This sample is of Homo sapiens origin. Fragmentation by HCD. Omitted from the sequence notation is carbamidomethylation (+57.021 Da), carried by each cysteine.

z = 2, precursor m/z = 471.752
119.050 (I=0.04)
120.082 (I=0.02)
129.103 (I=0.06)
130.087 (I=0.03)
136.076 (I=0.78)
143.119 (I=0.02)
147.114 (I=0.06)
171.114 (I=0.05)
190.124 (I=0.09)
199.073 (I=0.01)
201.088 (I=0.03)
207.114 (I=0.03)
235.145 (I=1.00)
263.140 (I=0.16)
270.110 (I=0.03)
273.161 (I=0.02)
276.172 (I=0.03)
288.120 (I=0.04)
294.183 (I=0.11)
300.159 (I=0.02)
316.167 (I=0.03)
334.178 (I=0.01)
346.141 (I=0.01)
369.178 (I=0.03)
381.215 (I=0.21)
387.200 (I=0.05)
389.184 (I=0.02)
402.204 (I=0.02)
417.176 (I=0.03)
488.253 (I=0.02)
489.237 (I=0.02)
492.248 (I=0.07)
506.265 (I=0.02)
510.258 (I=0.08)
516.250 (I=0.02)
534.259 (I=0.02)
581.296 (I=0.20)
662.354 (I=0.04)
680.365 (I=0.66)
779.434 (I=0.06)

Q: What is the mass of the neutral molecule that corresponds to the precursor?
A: 941.489 Da, where the mass equals 2 times (m/z − 1.00728).

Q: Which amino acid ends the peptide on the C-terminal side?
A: Lysine, i.e. K.

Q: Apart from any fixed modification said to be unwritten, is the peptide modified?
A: Nope.

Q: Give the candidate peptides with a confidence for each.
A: YVVAESFK
Reliability: 99%

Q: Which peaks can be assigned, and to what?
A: immonium F 120.082, y1-H2O 129.103, y1-NH3 130.087, immonium Y 136.076, int VA-CO 143.119, y1 147.114, int VA 171.114, int AE 201.088, a2 235.145, b2 263.140, int AES-H2O 270.110, y2-H2O 276.172, int AES 288.120, y2 294.183, int VAE 300.159, y3 381.215, y4-H2O 492.248, y4 510.258, y5 581.296, y6-H2O 662.354, y6 680.365, y7 779.434

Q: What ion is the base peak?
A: mz=235.145; ion=a2; description=the first 2 residues (YV), charge 1+, minus CO